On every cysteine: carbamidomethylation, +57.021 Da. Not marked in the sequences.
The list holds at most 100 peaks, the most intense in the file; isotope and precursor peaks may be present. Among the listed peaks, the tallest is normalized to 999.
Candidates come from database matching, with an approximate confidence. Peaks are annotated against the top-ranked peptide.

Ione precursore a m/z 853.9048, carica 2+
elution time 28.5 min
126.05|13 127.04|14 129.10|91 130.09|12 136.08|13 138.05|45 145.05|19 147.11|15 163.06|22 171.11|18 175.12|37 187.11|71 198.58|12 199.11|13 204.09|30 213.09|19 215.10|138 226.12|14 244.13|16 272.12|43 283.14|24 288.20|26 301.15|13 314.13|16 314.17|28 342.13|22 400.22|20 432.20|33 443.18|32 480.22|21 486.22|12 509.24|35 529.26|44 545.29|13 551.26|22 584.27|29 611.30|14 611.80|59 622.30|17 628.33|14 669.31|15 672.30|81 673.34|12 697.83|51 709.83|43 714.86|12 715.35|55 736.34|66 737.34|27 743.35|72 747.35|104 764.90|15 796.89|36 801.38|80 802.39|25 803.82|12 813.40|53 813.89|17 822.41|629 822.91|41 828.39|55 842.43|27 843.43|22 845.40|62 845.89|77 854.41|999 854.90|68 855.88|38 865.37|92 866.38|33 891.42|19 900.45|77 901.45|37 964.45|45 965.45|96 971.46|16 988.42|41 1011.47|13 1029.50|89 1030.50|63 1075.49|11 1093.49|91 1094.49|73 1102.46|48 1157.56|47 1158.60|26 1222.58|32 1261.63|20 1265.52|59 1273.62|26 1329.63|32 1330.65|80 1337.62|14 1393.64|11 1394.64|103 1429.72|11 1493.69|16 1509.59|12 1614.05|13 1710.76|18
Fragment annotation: 175.12 = y_1, 480.22 = y_4, 551.26 = y_5, 622.30 = y_6, 736.34 = y_7, 865.37 = y_8, 964.45 = y_9, 1093.49 = y_10, 611.30 = y_11²⁺, 1393.64 = y_13, 215.10 = b_2, 314.17 = b_3, 486.22 = b_5, 743.35 = b_7, 842.43 = b_8, 971.46 = b_9, 801.38 = y_8-CH4SO, 900.45 = y_9-CH4SO, 1029.50 = y_10-CH4SO, 1075.49 = y_10-H2O, 1329.63 = y_13-CH4SO, 187.11 = a_2, 845.40 = parent-NH3²⁺, 272.12 = int. VGD, 301.15 = int. GDK, 400.22 = int. VGDK, 737.34 = y_7 M+1, 802.39 = y_8-CH4SO M+1, 843.43 = b_8 M+1, 866.38 = y_8 M+1, 901.45 = y_9-CH4SO M+1, 1030.50 = y_10-CH4SO M+1, 1094.49 = y_10 M+1
Sequence: DVVGDKEVENAASM(ox)AR
Est. probability: 0.99
PTMs: oxidation on M14
Elemental formula: C68H115N21O28S
Theoretical neutral mass: 1705.7941 Da
Error: +0.5 ppm
Share of listed intensity explained: 28%
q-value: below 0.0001
Protein match: Spermatogenesis-associated protein 20-like TRX domain-containing protein (SMACR_06007, A0A8S8ZDQ0)
Organism: Sordaria macrospora
Neutral mass: 1705.795 Da
Residues the ladder does not order: D1-V2, G4-D5, S13-A15

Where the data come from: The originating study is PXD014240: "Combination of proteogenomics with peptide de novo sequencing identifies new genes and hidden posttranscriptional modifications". Sample: Sordaria macrospora. Sample conditions: strain: R19027 (wild type); genotype: wild type; genome: PRJNA391581; material: mycelium; time: 7 days; medium: BMM liquid medium; method: trypsin digestion, pH 8. The peptides result from digestion with trypsin.